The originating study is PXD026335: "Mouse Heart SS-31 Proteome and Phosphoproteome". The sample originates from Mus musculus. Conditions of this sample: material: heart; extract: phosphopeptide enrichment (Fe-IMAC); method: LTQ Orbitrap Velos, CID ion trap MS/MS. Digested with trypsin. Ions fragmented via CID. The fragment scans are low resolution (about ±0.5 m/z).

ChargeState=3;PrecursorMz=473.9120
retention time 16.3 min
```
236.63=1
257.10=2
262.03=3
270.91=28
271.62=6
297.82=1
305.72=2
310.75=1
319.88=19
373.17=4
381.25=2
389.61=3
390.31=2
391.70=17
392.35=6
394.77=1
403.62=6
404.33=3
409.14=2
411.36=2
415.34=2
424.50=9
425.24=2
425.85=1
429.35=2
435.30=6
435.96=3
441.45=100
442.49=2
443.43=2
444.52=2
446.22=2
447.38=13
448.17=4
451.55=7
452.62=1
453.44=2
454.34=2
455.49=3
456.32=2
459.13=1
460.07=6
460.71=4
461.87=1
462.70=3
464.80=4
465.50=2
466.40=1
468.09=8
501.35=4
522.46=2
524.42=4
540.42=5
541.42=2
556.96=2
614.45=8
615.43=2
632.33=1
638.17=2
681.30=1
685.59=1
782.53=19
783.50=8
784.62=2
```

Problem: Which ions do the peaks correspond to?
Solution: precursor-H3PO4^3 441.45 | b5-H3PO4^2 270.91 | y7 782.53 | y7^2 391.70 | y7 13C 783.50 | y5 614.45 | b5-H3PO4 540.42 | y3 373.17 | y4 501.35 | b5-H3PO4 13C 541.42 | b4-NH3 454.34 | b8-H3PO4^2 411.36 | y5 13C 615.43

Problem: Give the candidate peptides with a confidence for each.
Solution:
- RTGRS[Phospho]PALQPTR	highly likely, 90%
- RT[Phospho]GRSPALQPTR	less likely, 5%
The peaks do not settle the modification site.